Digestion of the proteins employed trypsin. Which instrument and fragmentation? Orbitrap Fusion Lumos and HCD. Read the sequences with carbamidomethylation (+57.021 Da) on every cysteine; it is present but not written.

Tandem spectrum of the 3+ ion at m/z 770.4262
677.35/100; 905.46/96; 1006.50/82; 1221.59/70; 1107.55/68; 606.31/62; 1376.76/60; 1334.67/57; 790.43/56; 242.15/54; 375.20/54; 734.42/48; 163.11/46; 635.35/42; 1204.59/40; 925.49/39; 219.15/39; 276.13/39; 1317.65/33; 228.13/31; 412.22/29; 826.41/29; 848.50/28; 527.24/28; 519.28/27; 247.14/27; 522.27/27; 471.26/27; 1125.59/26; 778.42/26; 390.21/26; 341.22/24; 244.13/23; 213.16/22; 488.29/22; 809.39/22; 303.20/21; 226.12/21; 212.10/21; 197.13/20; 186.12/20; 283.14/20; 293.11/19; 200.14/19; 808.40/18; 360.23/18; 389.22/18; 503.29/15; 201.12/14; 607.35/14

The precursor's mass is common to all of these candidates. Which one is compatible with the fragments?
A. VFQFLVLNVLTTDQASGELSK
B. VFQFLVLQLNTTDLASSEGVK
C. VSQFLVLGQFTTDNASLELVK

(B)

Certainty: probable, 90%
Peak labels:
y3 +GVK	303.20
y5 +SE	519.28
y6 +S	606.31
y7 +A	677.35
y8 +L	790.43
y9 +D	905.46
y10 +T	1006.50
y11 +T	1107.55
y12 +N	1221.59
y13 +L	1334.67
b2 +VF	247.14
b3 +Q	375.20
b4 +F	522.27
b5 +L	635.35
b6 +V	734.42
y13-NH3	1317.65
a2	219.15
internal LN-CO	200.14
internal LV	213.16
internal LN	228.13
internal LQ	242.15
internal FQ	276.13
internal VLQ	341.22
internal FLV	360.23
internal QFL	389.22
internal QFLV	488.29